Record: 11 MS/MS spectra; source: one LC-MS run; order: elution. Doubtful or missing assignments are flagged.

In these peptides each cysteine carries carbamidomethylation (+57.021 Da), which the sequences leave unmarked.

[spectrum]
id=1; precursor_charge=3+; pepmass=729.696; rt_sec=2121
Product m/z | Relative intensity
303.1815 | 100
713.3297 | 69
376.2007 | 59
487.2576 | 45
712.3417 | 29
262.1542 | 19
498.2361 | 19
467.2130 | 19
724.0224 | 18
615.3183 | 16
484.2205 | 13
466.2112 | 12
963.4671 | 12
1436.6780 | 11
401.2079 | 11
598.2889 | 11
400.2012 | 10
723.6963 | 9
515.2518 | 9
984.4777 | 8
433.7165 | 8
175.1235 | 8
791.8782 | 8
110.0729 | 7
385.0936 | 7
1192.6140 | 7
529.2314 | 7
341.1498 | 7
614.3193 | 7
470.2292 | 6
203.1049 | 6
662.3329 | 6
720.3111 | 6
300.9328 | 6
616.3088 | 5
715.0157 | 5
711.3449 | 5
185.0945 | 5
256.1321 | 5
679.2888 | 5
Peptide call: TTATNVVAYRDEN[Deamidated]GRFESR (90%)
Modified residues: deamidation on N13; Elemental formula: C91H143N29O34; Cleavages seen: 6 of 18
Assigned peaks:
| m/z | ion |
|---|---|
| 376.2007 | y_6^2 |
| 262.1542 | y_2 |
| 498.2361 | y_8^2 |
| 724.0224 | prec-NH3^3 |
| 963.4671 | b_17^2 |
| 1436.6780 | b_13 |
| 723.6963 | prec-H2O^3 |
| 984.4777 | y_17-NH3^2 |
| 433.7165 | y_7^2 |
| 175.1235 | y_1 |
| 791.8782 | y_13-NH3^2 |
| 1192.6140 | b_11 |
| 203.1049 | b_2 |
| 662.3329 | y_17^3 |
| 185.0945 | b_2-H2O |
| 256.1321 | b_3-H2O |

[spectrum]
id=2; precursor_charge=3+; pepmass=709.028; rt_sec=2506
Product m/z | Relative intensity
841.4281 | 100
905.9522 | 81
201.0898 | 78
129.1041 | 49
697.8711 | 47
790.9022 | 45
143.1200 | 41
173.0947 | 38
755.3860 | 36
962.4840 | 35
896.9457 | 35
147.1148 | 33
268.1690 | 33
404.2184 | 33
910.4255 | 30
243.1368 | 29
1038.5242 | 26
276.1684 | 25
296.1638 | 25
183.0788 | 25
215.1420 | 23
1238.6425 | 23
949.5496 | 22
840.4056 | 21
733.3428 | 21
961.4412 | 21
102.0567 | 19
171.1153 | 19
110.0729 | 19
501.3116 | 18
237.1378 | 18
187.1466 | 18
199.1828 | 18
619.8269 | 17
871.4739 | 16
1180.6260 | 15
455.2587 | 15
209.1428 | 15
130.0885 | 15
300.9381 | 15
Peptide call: EAIETADGVTVKYEVDGAEK with an M+1 precursor (99%)
Modified residues: none; Elemental formula: C91H146N22O36; Cleavages seen: 11 of 19
Assigned peaks:
| m/z | ion |
|---|---|
| 841.4281 | y_16^2 |
| 905.9522 | y_17^2 |
| 201.0898 | b_2 |
| 129.1041 | y_1-H2O |
| 697.8711 | y_13^2 |
| 790.9022 | y_15^2 |
| 173.0947 | a_2 |
| 755.3860 | y_14^2 |
| 896.9457 | y_17-H2O^2 |
| 147.1148 | y_1 |
| 404.2184 | y_4 |
| 910.4255 | y_8 |
| 243.1368 | int. IE |
| 1038.5242 | y_9 |
| 296.1638 | b_3-H2O |
| 183.0788 | b_2-H2O |
| 215.1420 | int. IE-CO |
| 1238.6425 | y_11 |
| 102.0567 | a_1 |
| 619.8269 | y_11^2 |
| 130.0885 | y_1-NH3 |

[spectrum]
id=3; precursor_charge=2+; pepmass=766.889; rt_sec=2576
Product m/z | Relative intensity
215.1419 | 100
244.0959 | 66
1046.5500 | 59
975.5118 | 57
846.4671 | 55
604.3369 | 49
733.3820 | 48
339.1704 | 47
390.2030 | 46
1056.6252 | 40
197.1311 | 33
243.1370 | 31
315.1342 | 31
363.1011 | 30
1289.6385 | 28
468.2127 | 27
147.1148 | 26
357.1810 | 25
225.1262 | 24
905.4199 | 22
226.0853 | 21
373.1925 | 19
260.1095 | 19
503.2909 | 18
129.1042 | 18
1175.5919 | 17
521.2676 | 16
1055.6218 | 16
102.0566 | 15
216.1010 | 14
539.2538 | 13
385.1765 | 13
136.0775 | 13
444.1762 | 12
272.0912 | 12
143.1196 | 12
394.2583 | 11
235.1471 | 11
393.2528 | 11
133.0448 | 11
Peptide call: EINEAELETINEK with an M+1 precursor (99%)
Modified residues: none; Elemental formula: C64H106N16O27; Cleavages seen: 10 of 12
Assigned peaks:
| m/z | ion |
|---|---|
| 215.1419 | a_2 |
| 244.0959 | int. NE |
| 1046.5500 | y_9 |
| 975.5118 | y_8 |
| 846.4671 | y_7 |
| 604.3369 | y_5 |
| 733.3820 | y_6 |
| 339.1704 | b_3-H2O |
| 390.2030 | y_3 |
| 243.1370 | b_2 |
| 315.1342 | int. NEA |
| 1289.6385 | y_11 |
| 468.2127 | b_4-H2O |
| 147.1148 | y_1 |
| 357.1810 | b_3 |
| 225.1262 | b_2-H2O |
| 226.0853 | int. NE-H2O |
| 503.2909 | y_4 |
| 129.1042 | y_1-H2O |
| 1175.5919 | y_10 |
| 102.0566 | a_1 |
| 216.1010 | int. NE-CO |
| 539.2538 | b_5-H2O |
| 444.1762 | int. NEAE |

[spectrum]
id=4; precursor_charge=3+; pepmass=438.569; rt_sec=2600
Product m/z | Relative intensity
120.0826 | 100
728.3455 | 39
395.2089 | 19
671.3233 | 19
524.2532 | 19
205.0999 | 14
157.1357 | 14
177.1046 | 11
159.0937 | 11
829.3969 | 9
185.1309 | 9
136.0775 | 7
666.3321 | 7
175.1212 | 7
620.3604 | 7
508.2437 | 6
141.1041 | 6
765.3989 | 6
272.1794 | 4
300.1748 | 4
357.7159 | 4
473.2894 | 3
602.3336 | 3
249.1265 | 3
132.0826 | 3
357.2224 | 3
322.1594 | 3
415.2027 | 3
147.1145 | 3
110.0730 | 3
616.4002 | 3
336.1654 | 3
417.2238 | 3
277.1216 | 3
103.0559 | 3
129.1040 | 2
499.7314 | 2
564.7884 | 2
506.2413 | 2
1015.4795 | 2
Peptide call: LALWYSEM[Oxidation]KR with an M+1 precursor (99%)
Modified residues: oxidation on M8; Elemental formula: C60H93N15O16S; Cleavages seen: 5 of 9
Assigned peaks:
| m/z | ion |
|---|---|
| 157.1357 | a_2 |
| 159.0937 | imm W |
| 829.3969 | y_6 |
| 185.1309 | b_2 |
| 136.0775 | imm Y |
| 666.3321 | y_5 |
| 175.1212 | y_1 |
| 508.2437 | y_7^2 |
| 765.3989 | y_6-CH4SO |
| 602.3336 | y_5-CH4SO |
| 415.2027 | y_6^2 |
| 499.7314 | y_7-NH3^2 |
| 564.7884 | y_8^2 |
| 1015.4795 | y_7 |

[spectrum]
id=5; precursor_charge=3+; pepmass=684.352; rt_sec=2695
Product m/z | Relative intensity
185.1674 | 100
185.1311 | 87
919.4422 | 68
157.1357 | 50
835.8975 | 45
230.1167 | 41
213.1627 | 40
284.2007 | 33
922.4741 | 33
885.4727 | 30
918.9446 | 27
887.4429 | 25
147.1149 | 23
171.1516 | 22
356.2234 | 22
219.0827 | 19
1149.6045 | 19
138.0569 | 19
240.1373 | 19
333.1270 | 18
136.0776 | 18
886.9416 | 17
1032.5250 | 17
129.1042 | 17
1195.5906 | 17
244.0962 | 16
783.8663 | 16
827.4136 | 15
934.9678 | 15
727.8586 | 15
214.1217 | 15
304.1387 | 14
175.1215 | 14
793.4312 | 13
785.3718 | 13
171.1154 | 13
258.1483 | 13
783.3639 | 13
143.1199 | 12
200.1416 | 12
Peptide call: LVSAIDDAVM[Oxidation]HSGQAVYTR with an M+2 precursor (40%)
Assigned peaks:
| m/z | ion |
|---|---|
| 185.1674 | a_2 |
| 919.4422 | y_17^2 13C |
| 213.1627 | b_2 |
| 918.9446 | y_17^2 |
| 887.4429 | b_17^2 |
| 240.1373 | int. VSA-H2O |
| 136.0776 | imm Y |
| 886.9416 | y_17-CH4SO^2 |
| 783.8663 | y_14^2 13C |
| 175.1215 | y_1 |
| 258.1483 | int. VSA |
| 783.3639 | y_14^2 |

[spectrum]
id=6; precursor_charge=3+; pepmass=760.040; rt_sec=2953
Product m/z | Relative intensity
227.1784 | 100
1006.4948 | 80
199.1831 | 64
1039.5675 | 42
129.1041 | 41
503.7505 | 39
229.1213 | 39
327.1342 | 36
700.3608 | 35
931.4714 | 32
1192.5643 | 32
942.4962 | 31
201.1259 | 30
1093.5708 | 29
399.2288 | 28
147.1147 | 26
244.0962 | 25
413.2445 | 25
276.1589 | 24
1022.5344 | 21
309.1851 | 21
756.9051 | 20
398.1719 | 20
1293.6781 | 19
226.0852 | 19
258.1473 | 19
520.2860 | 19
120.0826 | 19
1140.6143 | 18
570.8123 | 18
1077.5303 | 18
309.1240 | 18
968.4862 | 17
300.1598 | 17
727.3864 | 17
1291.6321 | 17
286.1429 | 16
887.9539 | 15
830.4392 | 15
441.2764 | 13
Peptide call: ENTASDFLCVTPGIRPAGDEK with an M+1 precursor (99%)
Modified residues: only the fixed ones; Elemental formula: C96H153N27O35S; Cleavages seen: 10 of 20
Assigned peaks:
| m/z | ion |
|---|---|
| 1039.5675 | y_10 |
| 129.1041 | y_1-H2O |
| 327.1342 | b_3-H2O |
| 700.3608 | y_13^2 |
| 931.4714 | y_17^2 |
| 147.1147 | y_1 |
| 244.0962 | b_2 |
| 276.1589 | y_2 |
| 1022.5344 | y_10-NH3 |
| 756.9051 | y_14^2 |
| 398.1719 | b_4-H2O |
| 226.0852 | b_2-H2O |
| 258.1473 | y_2-H2O |
| 520.2860 | y_10^2 |
| 120.0826 | imm F |
| 1140.6143 | y_11 |
| 570.8123 | y_11^2 |
| 887.9539 | y_16^2 |
| 830.4392 | y_15^2 |

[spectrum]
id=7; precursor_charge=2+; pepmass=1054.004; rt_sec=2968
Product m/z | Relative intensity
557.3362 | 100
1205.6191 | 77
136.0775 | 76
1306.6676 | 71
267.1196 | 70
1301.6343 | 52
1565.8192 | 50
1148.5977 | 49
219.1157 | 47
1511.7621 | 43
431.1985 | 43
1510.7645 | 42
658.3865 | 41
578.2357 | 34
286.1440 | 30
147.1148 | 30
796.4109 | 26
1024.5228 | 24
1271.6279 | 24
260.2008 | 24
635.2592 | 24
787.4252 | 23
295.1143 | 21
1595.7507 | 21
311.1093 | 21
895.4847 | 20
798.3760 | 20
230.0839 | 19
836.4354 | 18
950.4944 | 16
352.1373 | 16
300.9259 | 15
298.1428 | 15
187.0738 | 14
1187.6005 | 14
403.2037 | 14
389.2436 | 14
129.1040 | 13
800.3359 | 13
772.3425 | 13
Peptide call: EGVYM[Oxidation]GFTGPTYETPAEIK with an M+1 precursor (99%)
Modified residues: oxidation on M5; Elemental formula: C95H140N20O32S; Cleavages seen: 13 of 18
Assigned peaks:
| m/z | ion |
|---|---|
| 557.3362 | y_5 |
| 1205.6191 | y_11 |
| 136.0775 | imm Y |
| 1306.6676 | y_12 |
| 1148.5977 | y_10 |
| 1511.7621 | y_14 13C |
| 431.1985 | b_4-H2O |
| 1510.7645 | y_14 |
| 658.3865 | y_6 |
| 578.2357 | b_5-H2O |
| 286.1440 | b_3 |
| 147.1148 | y_1 |
| 260.2008 | y_2 |
| 635.2592 | b_6-H2O |
| 787.4252 | y_7 |
| 311.1093 | int. YM[Oxidation] |
| 950.4944 | y_8 |
| 352.1373 | int. M[Oxidation]GF |
| 298.1428 | int. PAE |
| 187.0738 | b_2 |
| 1187.6005 | y_11-H2O |
| 403.2037 | int. FTGP |
| 389.2436 | y_3 |
| 129.1040 | y_1-H2O |
| 800.3359 | b_7 |
| 772.3425 | a_7 |

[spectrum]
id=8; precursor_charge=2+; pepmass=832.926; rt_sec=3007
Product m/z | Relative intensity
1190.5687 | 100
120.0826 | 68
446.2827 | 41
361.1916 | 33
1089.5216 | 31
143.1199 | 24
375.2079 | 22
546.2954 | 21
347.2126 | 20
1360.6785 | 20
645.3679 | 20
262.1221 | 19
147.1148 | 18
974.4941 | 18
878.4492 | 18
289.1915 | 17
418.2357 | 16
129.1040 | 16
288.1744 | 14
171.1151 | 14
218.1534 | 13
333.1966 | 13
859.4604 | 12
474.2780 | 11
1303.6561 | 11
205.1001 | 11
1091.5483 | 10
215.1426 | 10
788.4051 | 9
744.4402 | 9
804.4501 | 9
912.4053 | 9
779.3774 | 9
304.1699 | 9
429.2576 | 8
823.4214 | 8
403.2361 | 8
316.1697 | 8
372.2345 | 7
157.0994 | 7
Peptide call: VGFGITDDDVVQEAAK with an M+1 precursor (99%)
Modified residues: none; Elemental formula: C72H114N18O27; Cleavages seen: 14 of 15
Assigned peaks:
| m/z | ion |
|---|---|
| 1190.5687 | y_11 |
| 120.0826 | imm F |
| 446.2827 | a_5 |
| 361.1916 | b_4 |
| 1089.5216 | y_10 |
| 143.1199 | int. GI-CO |
| 375.2079 | int. GFGI |
| 546.2954 | y_5 |
| 1360.6785 | y_13 |
| 645.3679 | y_6 |
| 262.1221 | int. GFG |
| 147.1148 | y_1 |
| 974.4941 | y_9 |
| 289.1915 | y_3 |
| 418.2357 | y_4 |
| 129.1040 | a_2 |
| 171.1151 | int. GI |
| 218.1534 | y_2 |
| 333.1966 | a_4 |
| 859.4604 | y_8 |
| 474.2780 | b_5 |
| 1303.6561 | y_12 |
| 205.1001 | int. GF |
| 215.1426 | int. IT |
| 744.4402 | y_7 |
| 304.1699 | b_3 |
| 823.4214 | prec-H2O^2 |
| 157.0994 | b_2 |

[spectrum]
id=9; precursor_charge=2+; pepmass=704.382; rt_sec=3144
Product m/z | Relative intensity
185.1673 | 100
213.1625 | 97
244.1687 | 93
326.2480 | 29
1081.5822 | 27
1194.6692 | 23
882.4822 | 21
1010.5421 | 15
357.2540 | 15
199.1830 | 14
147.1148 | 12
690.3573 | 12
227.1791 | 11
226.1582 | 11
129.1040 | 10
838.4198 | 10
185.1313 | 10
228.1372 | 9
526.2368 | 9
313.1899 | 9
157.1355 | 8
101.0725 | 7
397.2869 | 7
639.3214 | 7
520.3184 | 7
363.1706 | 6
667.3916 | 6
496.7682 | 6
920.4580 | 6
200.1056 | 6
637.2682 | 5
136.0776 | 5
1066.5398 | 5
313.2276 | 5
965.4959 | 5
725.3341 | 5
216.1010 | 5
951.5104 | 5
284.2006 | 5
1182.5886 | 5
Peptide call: IGGLTFQPSEVMK with an M+1 precursor (55%)
Assigned peaks:
| m/z | ion |
|---|---|
| 147.1148 | y_1 |
| 690.3573 | y_6 |
| 228.1372 | b_3 |
| 1066.5398 | y_9 |

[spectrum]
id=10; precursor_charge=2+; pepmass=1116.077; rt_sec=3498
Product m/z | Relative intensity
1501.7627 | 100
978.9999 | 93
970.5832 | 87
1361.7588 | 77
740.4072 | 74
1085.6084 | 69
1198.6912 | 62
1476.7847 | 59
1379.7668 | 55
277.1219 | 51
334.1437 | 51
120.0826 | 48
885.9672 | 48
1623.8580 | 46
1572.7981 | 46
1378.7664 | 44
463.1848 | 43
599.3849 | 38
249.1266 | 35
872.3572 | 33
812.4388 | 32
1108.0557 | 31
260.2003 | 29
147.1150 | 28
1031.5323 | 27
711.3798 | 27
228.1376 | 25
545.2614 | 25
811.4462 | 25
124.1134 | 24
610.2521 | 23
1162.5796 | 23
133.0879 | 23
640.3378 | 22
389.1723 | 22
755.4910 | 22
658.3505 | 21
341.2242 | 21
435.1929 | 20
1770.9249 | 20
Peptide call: ATSEVGIAPEIMGYAPYYAVK with an M+1 precursor (90%)
Modified residues: none; Elemental formula: C103H156N22O31S; Cleavages seen: 9 of 20
Assigned peaks:
| m/z | ion |
|---|---|
| 1501.7627 | y_13 |
| 740.4072 | y_6 |
| 1572.7981 | y_14 |
| 147.1150 | y_1 |
| 1031.5323 | y_9 |
| 711.3798 | b_8-H2O |
| 545.2614 | b_6 |
| 811.4462 | y_7 |
| 1162.5796 | y_10 |
| 640.3378 | b_7-H2O |
| 389.1723 | b_4 |
| 658.3505 | b_7 |
| 341.2242 | int. VGIA |

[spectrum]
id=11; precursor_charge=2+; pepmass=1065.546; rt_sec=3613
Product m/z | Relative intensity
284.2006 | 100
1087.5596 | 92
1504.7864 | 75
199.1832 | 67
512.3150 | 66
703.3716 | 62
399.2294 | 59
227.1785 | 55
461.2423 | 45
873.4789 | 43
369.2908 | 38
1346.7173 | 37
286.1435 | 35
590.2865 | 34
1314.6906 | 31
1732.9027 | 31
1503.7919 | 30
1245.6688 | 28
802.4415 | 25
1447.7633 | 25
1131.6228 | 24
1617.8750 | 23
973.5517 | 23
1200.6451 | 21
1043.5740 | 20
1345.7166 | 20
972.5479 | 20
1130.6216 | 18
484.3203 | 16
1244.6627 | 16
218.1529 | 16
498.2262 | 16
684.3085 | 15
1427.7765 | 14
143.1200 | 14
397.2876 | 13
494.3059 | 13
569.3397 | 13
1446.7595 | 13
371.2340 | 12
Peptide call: EIGSEWLNLPDMQVEQIK with an M+1 precursor (60%)
Assigned peaks:
| m/z | ion |
|---|---|
| 1087.5596 | y_9 |
| 1314.6906 | y_11 |
| 1200.6451 | y_10 |
| 498.2262 | b_5-H2O |
| 684.3085 | b_6-H2O |
| 1427.7765 | y_12 |
| 371.2340 | y_3-NH3 |

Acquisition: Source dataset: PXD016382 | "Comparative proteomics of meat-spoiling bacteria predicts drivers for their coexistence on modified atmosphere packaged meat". Sample conditions: material: bacterial cells; medium: meat simulation medium; time: exponential growth phase. Proteins were subjected to digestion with trypsin. The measurements used Q Exactive HF-X as the mass spectrometer and HCD for fragmentation.